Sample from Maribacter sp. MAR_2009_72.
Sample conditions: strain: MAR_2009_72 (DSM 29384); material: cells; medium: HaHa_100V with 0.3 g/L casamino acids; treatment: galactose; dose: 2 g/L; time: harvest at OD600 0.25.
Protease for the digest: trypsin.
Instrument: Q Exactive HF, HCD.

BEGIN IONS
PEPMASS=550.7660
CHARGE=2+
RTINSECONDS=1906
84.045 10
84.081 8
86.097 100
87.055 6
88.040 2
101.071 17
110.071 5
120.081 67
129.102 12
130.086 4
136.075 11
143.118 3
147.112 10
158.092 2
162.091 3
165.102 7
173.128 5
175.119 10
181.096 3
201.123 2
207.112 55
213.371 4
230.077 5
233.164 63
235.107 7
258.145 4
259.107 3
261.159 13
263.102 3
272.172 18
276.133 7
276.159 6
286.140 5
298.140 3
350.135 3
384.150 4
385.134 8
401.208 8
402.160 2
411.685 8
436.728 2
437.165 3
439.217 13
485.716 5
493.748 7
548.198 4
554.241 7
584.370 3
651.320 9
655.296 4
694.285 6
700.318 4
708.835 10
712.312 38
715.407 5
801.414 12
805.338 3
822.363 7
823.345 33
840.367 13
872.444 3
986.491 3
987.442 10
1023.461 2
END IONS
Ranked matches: {"IFQGTDYEK": "high, 99%"}
Mods: none
Formula: C50H73N11O17
Precursor mass error: -1.0 ppm
Share of listed intensity explained: 66%
Bond coverage: 8 of 8
Neutral mass: 1099.517 Da
Residues whose order the peaks leave open: none
Peak annotations:
immonium E-H2O: 84.045
immonium K-NH3: 84.081
immonium L/I: 86.097
immonium D: 88.040
immonium Q: 101.071
immonium F: 120.081
y1-H2O: 129.102
y1-NH3: 130.086
immonium Y: 136.075
y1: 147.112
a2: 233.164
y2-H2O: 258.145
b2: 261.159
int(FQ): 276.133
y2: 276.159
int(QGTD): 402.160
y7-H2O²⁺: 411.685
int(GTDY): 437.165
y3: 439.217
y8-NH3²⁺: 485.716
y4: 554.241
y5: 655.296
y6: 712.312
y7-H2O: 822.363
y7-NH3: 823.345
y7: 840.367
y8: 987.442